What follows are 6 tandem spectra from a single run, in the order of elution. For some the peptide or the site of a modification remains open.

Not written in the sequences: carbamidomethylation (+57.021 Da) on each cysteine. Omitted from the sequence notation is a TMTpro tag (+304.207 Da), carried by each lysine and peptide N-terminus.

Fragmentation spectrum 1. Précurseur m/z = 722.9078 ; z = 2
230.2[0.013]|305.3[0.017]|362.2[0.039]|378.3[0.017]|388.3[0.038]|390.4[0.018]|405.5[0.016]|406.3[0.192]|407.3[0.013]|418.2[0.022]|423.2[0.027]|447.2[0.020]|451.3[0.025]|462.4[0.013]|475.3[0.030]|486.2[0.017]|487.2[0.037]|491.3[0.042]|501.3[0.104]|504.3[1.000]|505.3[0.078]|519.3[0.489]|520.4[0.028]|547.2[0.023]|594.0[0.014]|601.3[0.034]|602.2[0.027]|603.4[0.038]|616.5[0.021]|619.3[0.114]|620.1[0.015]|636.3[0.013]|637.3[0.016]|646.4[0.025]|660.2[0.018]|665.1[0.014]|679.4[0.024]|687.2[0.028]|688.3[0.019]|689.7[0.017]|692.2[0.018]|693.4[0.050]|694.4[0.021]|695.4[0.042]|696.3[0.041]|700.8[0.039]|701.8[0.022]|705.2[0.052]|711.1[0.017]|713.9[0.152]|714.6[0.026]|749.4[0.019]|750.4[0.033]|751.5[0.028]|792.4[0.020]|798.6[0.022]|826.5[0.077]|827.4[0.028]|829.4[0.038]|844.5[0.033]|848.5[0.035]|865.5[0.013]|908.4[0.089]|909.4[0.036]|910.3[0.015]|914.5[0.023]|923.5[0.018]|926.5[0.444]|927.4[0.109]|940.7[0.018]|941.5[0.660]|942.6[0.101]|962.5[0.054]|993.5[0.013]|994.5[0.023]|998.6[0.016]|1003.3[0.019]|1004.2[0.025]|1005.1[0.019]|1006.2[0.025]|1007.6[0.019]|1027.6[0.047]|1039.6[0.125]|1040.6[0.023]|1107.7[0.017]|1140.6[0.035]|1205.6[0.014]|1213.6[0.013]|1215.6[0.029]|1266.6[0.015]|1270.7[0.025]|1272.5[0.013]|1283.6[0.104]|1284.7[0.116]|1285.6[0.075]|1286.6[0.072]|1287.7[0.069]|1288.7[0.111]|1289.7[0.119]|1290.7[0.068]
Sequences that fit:
  TLPPLN(+0.98)GGQSR (confident)
Modified residues: deamidation on N6
Fragment annotation: {"y4": 447.2, "y5": 504.3, "y6": 619.3, "y8": 829.4, "y9": 926.5, "y10": 1039.6, "b1": 406.3, "b2": 519.3, "b3": 616.5, "b5": 826.5, "b6": 941.5, "b7": 998.6, "b10": 1270.7, "y5-NH3": 487.2, "y6-H2O": 601.3, "y9-H2O": 908.4, "b2-H2O": 501.3, "b4-H2O": 695.4, "a2": 491.3, "a5": 798.6, "a8": 1027.6, "prec-H2O++": 713.9, "b1 isotope": 407.3, "y5 isotope": 505.3, "y6 isotope": 620.1, "b5 isotope": 827.4, "y9 isotope": 927.4, "b6 isotope": 942.6, "y10 isotope": 1040.6}

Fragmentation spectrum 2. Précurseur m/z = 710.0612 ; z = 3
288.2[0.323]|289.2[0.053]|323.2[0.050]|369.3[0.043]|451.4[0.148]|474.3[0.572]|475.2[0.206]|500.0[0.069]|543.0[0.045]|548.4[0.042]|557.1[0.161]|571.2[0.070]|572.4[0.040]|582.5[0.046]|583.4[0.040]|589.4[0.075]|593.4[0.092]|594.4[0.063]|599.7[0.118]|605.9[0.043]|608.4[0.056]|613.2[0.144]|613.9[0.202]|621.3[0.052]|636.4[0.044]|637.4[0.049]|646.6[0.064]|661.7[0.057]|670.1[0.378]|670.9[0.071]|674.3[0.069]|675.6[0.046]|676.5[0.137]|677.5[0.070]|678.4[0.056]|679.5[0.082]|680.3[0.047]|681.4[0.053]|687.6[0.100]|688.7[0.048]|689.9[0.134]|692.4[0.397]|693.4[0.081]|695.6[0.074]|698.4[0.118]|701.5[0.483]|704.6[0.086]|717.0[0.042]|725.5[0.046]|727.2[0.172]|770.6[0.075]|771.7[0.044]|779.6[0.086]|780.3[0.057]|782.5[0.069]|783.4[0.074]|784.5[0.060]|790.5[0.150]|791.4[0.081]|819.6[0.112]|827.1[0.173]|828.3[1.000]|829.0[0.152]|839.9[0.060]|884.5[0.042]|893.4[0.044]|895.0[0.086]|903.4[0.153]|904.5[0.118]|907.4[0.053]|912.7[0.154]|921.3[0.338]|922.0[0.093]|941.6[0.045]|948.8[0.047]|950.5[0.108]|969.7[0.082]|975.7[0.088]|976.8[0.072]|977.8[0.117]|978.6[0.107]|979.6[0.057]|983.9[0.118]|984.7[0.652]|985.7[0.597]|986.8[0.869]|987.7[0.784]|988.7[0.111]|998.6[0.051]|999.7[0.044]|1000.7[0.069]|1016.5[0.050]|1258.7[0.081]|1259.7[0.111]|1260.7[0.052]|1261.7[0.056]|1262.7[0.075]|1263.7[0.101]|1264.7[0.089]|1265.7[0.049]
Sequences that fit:
  KCTNILNSN(+0.98)GELR (probable)
Modified residues: deamidation on N9
Fragment annotation: {"y2": 288.2, "y4": 474.3, "y5": 589.4, "y6": 676.5, "y7": 790.5, "y8": 903.4, "b1++": 369.3, "b3": 998.6, "b6++": 670.1, "b7++": 727.2, "b8++": 770.6, "b9++": 828.3, "b11++": 921.3, "b12++": 977.8, "b4++ or y10-H2O++": 557.1, "y4 isotope": 475.2, "y6 isotope": 677.5, "y7 isotope": 791.4}

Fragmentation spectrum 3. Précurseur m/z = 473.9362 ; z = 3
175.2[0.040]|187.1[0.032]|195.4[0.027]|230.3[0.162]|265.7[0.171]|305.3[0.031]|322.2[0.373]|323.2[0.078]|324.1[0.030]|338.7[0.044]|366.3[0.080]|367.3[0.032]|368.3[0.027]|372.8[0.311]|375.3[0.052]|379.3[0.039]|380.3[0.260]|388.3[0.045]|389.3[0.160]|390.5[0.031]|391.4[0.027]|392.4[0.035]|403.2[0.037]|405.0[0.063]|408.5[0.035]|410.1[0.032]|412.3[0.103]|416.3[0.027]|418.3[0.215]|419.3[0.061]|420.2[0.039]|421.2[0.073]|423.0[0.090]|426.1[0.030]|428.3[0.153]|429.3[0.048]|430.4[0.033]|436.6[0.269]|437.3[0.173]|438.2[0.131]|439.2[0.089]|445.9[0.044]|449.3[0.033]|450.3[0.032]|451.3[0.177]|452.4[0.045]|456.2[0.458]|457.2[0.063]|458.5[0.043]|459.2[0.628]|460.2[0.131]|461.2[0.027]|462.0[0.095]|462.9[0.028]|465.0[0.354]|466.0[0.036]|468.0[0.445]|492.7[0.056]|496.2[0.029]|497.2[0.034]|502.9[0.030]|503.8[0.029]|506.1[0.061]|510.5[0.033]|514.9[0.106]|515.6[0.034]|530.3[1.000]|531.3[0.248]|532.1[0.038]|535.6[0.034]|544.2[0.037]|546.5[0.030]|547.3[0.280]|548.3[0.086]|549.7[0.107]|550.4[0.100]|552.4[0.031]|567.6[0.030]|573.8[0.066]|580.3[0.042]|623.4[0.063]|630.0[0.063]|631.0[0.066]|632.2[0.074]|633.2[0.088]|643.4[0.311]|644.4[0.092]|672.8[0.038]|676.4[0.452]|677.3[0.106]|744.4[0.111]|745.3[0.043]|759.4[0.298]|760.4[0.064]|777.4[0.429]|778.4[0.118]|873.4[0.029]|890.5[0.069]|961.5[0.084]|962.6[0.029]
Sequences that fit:
  IEETLAHFR (confident)
Modified residues: only the fixed ones
Fragment annotation: {"y3": 459.2, "y3++": 230.3, "y4": 530.3, "y4++": 265.7, "y5": 643.4, "y6": 744.4, "y6++": 372.8, "y7": 873.4, "y7++": 437.3, "b1": 418.3, "b2": 547.3, "b3": 676.4, "b4": 777.4, "b4++": 389.3, "b5": 890.5, "b6": 961.5, "b7++": 549.7, "y7-H2O++": 428.3, "b4-H2O": 759.4, "b4-H2O++": 380.3, "y2 or y5++": 322.2, "prec-H2O+++": 468.0, "b1 isotope": 419.3, "y3 isotope": 460.2, "y4 isotope": 531.3, "b2 isotope": 548.3, "y5 isotope": 644.4, "b3 isotope": 677.3, "y6 isotope": 745.3, "b4-H2O isotope": 760.4, "b4 isotope": 778.4, "b6 isotope": 962.6}

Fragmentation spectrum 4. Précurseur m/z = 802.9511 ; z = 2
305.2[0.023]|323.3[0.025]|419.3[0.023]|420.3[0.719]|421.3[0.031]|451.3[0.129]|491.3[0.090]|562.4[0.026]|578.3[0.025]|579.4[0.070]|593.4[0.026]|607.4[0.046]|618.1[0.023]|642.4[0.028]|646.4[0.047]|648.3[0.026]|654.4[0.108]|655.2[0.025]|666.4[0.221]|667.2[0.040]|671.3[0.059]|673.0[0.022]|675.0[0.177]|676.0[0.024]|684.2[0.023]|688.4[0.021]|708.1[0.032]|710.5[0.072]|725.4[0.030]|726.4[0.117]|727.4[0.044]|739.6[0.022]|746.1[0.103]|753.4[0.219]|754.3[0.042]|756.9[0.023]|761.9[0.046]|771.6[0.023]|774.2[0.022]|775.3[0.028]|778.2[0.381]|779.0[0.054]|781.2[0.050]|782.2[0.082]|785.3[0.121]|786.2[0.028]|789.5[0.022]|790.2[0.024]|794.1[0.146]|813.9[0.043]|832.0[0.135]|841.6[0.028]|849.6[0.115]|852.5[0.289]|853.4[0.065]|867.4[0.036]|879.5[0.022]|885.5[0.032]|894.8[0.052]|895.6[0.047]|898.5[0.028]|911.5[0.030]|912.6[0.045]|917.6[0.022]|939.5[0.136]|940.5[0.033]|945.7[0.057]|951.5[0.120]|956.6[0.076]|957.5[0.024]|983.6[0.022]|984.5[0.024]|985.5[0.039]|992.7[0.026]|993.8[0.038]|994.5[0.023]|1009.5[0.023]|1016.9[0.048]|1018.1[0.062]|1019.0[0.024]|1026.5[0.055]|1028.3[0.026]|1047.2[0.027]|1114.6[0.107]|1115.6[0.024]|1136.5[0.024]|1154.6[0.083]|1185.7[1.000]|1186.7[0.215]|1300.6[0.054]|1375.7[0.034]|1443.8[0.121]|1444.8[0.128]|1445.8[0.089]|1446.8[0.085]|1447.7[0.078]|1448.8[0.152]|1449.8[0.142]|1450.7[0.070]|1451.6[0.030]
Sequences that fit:
  N(+0.98)AYVWSQK (confident)
Modified residues: deamidation on N1
Fragment annotation: {"y1": 451.3, "y2": 579.4, "y3": 666.4, "y4": 852.5, "y5": 951.5, "y6": 1114.6, "y7": 1185.7, "b1": 420.3, "b2": 491.3, "b3": 654.4, "b4": 753.4, "b5": 939.5, "b6": 1026.5, "b7": 1154.6, "y2-NH3": 562.4, "b6-NH3": 1009.5, "b7-H2O": 1136.5, "a4": 725.4, "a5": 911.5, "prec-H2O++": 794.1, "b1 isotope": 421.3, "b4 isotope": 754.3, "y4 isotope": 853.4, "b5 isotope": 940.5, "y6 isotope": 1115.6, "y7 isotope": 1186.7}

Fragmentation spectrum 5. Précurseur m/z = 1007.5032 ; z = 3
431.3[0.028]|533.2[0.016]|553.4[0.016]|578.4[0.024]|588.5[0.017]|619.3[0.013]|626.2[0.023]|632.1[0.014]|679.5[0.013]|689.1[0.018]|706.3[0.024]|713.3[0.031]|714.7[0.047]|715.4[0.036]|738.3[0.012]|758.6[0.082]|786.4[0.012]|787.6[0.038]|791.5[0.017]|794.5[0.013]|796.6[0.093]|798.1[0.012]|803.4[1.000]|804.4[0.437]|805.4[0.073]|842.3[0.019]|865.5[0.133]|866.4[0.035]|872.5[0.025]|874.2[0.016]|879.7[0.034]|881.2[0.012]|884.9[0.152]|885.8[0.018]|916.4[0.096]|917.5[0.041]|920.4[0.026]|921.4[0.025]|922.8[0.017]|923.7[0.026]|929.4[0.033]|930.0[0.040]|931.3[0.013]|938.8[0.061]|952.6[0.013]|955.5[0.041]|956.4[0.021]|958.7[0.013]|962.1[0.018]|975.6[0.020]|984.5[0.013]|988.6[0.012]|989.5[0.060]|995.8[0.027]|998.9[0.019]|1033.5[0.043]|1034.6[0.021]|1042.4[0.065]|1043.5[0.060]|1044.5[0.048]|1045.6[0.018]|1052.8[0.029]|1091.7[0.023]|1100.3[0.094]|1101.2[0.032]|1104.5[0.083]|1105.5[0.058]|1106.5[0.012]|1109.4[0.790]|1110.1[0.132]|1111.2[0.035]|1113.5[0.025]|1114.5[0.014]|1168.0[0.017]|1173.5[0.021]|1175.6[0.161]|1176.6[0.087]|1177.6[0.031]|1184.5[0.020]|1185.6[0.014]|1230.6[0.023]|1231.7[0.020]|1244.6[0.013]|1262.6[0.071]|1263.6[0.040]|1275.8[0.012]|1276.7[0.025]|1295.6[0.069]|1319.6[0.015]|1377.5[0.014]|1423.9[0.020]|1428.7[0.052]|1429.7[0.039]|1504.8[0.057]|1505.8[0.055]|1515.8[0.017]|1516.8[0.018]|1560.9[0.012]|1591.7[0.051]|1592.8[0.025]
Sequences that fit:
  EVEEELAASGGQSPTGEQIPQFQQR isolated at M+1 (probable)
Modified residues: only the fixed ones
Fragment annotation: {"y3": 431.3, "y5": 706.3, "y6": 803.4, "y7": 916.4, "y9": 1173.5, "y10": 1230.6, "y12": 1428.7, "y13++": 758.6, "b5": 920.4, "b6": 1033.5, "b7": 1104.5, "b8": 1175.6, "b9": 1262.6, "b12": 1504.8, "b13": 1591.7, "b13++": 796.6, "b19++": 1109.4, "b19-H2O++": 1100.3, "y6 isotope": 804.4, "y7 isotope": 917.5, "b6 isotope": 1034.6, "b7 isotope": 1105.5, "b8 isotope": 1176.6, "y10 isotope": 1231.7, "b9 isotope": 1263.6, "y12 isotope": 1429.7, "b12 isotope": 1505.8, "b13 isotope": 1592.8}

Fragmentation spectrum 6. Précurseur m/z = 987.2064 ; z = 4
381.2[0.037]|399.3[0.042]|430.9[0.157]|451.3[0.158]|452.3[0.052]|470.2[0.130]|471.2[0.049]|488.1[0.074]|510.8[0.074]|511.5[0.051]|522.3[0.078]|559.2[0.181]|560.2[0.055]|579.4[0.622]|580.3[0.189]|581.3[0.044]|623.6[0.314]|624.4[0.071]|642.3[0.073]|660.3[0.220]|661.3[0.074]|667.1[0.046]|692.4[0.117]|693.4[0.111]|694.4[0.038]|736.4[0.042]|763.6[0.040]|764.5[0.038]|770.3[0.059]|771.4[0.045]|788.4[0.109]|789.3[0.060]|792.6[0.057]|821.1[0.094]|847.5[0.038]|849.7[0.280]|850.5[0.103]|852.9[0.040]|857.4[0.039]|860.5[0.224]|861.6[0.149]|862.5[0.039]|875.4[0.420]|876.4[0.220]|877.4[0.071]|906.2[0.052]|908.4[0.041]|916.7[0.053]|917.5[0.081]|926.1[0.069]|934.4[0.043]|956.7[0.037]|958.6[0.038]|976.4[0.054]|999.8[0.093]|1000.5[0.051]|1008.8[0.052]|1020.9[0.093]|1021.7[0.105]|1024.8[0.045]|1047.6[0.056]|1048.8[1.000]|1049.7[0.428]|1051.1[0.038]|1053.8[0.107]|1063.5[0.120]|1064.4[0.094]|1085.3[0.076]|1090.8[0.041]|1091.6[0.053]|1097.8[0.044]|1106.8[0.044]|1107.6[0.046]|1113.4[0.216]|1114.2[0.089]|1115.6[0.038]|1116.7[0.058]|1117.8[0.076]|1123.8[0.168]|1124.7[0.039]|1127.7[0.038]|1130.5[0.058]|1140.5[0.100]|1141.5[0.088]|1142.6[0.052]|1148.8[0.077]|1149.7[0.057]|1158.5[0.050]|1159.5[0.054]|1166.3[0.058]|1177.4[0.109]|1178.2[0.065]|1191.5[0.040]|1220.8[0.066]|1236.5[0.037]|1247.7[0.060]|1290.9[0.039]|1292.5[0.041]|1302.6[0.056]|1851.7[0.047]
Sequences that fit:
  CVPGVCRNGGTCTNAPNGGFRCQCPAGGAFEGPR isolated at M+3 (unlikely)
Fragment annotation: {"y10": 958.6, "y20++": 1053.8, "b8": 1247.7, "b7-H2O": 1115.6}

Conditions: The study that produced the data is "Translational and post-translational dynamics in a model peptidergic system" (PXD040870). The material is from Rattus norvegicus. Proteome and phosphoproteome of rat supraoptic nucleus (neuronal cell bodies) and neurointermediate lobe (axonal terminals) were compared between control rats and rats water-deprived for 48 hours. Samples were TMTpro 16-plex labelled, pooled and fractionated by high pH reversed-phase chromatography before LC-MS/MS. Sample details: strain: Sprague Dawley; material: supraoptic nucleus (neuronal cell bodies); group: treatments mixed within TMT plex: control and 48 h water deprivation; fraction: 12. For digestion, trypsin was used. The instrument in this experiment was Orbitrap Fusion Lumos; ions were fragmented by CID. MS2 resolution: low (0.5 m/z tolerance).